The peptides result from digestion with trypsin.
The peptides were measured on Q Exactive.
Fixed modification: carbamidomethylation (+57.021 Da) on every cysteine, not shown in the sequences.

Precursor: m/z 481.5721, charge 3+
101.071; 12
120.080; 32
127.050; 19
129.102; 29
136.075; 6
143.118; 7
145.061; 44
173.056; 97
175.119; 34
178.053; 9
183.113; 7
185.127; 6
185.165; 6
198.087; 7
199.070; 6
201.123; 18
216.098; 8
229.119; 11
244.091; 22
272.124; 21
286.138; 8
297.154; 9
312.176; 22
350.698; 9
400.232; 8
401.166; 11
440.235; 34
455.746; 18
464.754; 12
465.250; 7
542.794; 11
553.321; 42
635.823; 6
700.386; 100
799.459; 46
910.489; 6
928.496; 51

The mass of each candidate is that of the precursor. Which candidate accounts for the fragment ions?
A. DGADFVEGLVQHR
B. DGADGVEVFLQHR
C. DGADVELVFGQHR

The answer is B. Ion matches (b and y): 7 for A, 14 for B and 7 for C.

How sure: 0.99
Fragment matches:
175.119  y_1 +R
312.176  y_2 +H
440.235  y_3 +Q
553.321  y_4 +L
700.386  y_5 +F
350.698  y_5²⁺
799.459  y_6 +V
400.232  y_6²⁺
928.496  y_7 +E
464.754  y_7²⁺
542.794  y_9²⁺ +GV
635.823  y_11²⁺ +AD
173.056  b_2 +DG
244.091  b_3 +A
910.489  y_7-H2O
455.746  y_7-H2O²⁺
145.061  a_2
216.098  a_3
201.123  VE-CO internal
229.119  VE internal
272.124  DGV internal
286.138  GVE internal
401.166  DGVE internal
101.071  imm(Q)
120.080  imm(F)